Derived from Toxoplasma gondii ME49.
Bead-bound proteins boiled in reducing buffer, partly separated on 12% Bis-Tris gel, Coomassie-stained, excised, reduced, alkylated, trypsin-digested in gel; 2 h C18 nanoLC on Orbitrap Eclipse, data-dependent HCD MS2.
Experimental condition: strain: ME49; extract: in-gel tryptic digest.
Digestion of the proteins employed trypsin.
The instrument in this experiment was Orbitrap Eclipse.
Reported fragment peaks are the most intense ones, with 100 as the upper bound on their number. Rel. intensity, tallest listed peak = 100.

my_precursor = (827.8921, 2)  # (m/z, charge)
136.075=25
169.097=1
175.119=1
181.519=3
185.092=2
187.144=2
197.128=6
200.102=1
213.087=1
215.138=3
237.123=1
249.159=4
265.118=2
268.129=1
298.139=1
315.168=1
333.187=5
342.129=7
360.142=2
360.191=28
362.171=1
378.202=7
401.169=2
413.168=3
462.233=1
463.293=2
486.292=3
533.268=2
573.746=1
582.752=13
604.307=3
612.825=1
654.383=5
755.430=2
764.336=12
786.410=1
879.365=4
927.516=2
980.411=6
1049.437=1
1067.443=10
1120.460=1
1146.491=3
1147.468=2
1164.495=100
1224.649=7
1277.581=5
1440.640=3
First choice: LTYLPSTDC(+57.02)AAETGR
Certainty: 99%
Mods: carbamidomethylation on C9; Elemental formula: C69H111N19O26S; Precursor error: +1.7 ppm; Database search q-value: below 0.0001; Protein: Uncharacterized protein (TGME49_254300, S8FDG7); Neutral mass: 1653.770 Da; Stretches of unproven order: L1-T2, T13-G14
Explained peaks:
1164.495 y11
360.191 b3-H2O
136.075 Y immonium
582.752 y11++
764.336 y7
1067.443 y10
378.202 b3
197.128 b2-H2O
980.411 y9
1277.581 y12
333.187 y3
879.365 y8
1146.491 y11-H2O
1440.640 y13
215.138 b2
604.307 y6
1147.468 y11-NH3
533.268 y5
265.118 internal TY
401.169 internal PSTD
187.144 a2
185.092 internal PS
237.123 internal TY-CO
175.119 y1
573.746 y11-H2O++
1049.437 y10-H2O
462.233 y4